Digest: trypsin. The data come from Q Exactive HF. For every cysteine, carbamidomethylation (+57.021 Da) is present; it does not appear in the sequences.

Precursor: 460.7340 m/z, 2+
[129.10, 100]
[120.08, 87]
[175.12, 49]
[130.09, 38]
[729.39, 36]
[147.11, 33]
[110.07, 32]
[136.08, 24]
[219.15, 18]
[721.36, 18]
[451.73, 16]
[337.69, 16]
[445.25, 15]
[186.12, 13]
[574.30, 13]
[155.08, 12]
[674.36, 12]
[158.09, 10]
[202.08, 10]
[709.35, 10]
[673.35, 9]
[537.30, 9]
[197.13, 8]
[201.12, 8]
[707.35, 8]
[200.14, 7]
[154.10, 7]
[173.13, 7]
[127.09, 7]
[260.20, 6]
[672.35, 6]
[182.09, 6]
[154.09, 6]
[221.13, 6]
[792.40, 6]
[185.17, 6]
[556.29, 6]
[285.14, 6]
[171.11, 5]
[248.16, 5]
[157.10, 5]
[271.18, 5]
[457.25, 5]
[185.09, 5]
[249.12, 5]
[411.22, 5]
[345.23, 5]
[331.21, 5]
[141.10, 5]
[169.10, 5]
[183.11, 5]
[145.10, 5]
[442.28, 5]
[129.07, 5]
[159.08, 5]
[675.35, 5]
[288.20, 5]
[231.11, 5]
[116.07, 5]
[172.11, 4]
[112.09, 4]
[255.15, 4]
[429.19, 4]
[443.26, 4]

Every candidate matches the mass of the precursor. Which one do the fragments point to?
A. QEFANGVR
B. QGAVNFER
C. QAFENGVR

Selected: C, QAFENGVR. How many b and y ions does each candidate match? 4 for A, 2 for B and 6 for C.

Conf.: 0.99
Peak assignments:
Imm-F 120.08
y1 175.12
y6 721.36
precursor-H2O²⁺ 451.73
y4 445.25
y5 574.30
y1-NH3 158.09
b2-H2O 182.09
y7 792.40
y3 331.21
a2 172.11
Imm-R-NH3 112.09